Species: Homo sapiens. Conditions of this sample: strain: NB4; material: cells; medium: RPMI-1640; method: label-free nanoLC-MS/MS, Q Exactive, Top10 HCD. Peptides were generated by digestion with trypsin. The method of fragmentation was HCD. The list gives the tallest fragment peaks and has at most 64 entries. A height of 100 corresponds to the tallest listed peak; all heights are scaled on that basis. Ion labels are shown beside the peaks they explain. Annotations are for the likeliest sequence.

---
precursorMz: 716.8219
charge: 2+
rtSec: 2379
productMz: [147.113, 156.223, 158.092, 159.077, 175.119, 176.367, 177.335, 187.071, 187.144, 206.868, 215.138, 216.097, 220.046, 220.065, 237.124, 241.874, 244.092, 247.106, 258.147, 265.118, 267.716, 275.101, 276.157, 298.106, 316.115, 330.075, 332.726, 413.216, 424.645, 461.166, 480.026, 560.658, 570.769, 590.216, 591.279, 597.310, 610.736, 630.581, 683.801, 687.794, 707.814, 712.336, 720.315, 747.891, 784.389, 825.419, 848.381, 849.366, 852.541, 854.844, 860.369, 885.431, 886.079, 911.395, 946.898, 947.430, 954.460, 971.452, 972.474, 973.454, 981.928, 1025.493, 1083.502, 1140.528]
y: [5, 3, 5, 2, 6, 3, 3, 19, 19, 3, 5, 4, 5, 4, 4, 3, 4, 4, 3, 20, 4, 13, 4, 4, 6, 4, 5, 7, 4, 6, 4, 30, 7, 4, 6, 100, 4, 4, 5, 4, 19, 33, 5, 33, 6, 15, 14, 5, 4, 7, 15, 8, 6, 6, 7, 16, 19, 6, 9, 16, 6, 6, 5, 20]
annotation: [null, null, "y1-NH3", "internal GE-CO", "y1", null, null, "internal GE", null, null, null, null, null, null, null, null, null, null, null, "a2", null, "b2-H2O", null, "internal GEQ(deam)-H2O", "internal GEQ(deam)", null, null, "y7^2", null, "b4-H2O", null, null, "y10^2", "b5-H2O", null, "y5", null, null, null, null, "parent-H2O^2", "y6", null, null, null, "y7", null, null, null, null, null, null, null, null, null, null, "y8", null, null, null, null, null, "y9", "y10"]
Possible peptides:
- EYGEQ(deam)IDPSTHR | confident
Formula: C60H89N17O24
Calculated mass: 1431.6266 Da
Precursor error: +1.8 ppm
Share of listed intensity explained: 49%
Bonds covered: 7 of 11
Protein: Protein canopy homolog 2 (CNPY2, Q9Y2B0)
Position in protein: 91-102
Species: Homo sapiens
Order not fixed by the main ion series: E1-Y2, P8-H11